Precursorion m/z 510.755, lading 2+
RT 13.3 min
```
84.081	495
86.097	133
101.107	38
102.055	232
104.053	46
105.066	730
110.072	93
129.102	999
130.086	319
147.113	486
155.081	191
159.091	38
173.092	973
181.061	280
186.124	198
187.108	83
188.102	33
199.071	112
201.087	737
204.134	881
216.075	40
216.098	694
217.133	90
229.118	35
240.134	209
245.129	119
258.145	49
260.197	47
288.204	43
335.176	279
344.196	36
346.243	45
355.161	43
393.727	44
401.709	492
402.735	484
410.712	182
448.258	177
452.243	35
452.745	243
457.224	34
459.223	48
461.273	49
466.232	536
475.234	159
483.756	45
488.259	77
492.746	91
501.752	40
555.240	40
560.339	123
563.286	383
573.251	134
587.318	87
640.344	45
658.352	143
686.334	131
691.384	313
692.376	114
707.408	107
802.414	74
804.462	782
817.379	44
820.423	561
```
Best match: not identified

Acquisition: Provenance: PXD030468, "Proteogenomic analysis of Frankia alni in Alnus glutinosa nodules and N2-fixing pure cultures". Sample conditions: organism: Frankia alni; strain: ACN14a. Proteolysis: trypsin. Instrument used: Q Exactive HF.